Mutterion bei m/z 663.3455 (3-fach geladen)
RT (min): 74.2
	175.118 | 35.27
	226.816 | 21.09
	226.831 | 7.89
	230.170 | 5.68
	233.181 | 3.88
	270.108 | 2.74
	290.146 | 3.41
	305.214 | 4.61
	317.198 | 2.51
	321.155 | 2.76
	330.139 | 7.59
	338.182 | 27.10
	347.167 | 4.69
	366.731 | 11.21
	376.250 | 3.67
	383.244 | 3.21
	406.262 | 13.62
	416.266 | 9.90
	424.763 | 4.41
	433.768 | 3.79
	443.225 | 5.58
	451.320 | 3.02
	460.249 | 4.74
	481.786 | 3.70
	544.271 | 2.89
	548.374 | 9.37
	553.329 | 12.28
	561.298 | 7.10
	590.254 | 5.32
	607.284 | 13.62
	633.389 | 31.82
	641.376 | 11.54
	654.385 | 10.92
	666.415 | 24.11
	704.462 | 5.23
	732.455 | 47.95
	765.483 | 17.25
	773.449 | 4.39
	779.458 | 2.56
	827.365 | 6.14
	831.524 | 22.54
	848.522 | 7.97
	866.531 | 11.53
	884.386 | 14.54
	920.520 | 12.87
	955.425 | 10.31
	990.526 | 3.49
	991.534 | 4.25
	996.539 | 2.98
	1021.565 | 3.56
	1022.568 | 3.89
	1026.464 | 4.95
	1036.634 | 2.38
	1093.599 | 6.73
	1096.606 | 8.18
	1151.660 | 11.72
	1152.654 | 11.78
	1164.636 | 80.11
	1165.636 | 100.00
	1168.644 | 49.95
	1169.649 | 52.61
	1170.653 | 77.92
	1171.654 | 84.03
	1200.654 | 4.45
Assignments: 175.118 = y1; 338.182 = y2; 607.284 = y5; 827.365 = y7; 884.386 = y8; 955.425 = y9; 1026.464 = y10; 376.250 = b1; 633.389 = b4; 732.455 = b5; 831.524 = b6; 321.155 = y2-NH3; 590.254 = y5-NH3; 548.374 = a3; 704.462 = a5; 270.108 = int PGD; 305.214 = intact tag
Call: [+304.2071]-ASLGVVMAAGGYPGDYR
Assignment confidence: confident
Mods: a TMTpro tag on the N-terminus
Molecular formula: C82[13C]7H139N21[15N]2O26S
Theoretical neutral mass: 1987.0158 Da
Intensity explained: 25%
Measured neutral mass: 1987.015 Da
Order taken from the database: S2-G4, G11-Y12, P13-D15
Apparently also in the isolation window: [+304.2071]-TFLVTIGDR/2 at m/z 663.39, with 290.146 = y2; 347.167 = y3; 460.249 = y4; 553.329 = b2; 561.298 = y5; 666.415 = b3; 765.483 = b4; 773.449 = y7; 866.531 = b5; 920.520 = y8; 1036.634 = b7; 1151.660 = b8

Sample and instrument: Proteins were digested with trypsin. The mass spectrometer was Orbitrap Fusion Lumos.